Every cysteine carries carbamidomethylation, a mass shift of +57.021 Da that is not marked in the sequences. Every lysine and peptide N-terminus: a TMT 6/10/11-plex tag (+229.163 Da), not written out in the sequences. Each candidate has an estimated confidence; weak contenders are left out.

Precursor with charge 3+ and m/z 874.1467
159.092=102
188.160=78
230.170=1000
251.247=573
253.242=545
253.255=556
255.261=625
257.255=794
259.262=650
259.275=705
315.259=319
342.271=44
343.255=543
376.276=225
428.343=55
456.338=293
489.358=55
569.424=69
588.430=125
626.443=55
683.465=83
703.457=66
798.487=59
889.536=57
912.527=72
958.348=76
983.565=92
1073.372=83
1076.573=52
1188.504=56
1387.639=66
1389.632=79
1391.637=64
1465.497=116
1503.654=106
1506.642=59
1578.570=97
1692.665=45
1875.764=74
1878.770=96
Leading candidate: LVQLDNAINMELWQEAFK
Confidence: 40%
Ion assignments:
Imm-W	159.092
cleaved tag	230.170
a(1)	315.259
b(1)	343.255
y(1)	376.276
b(4)	683.465
b(5)	798.487
b(6)	912.527
b(7)	983.565

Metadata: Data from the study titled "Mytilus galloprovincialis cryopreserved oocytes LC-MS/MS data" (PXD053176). Taxon: Mytilus galloprovincialis. Recorded for this sample: material: oocytes; multiplexed conditions: seawater control, DMSO 1.5 M, ethylene glycol 1.5 M, each cryoprotectant with flash freezing or monitored slow freezing; fraction: 7. The proteins were cleaved with trypsin. Spectrometer: LTQ Orbitrap Elite.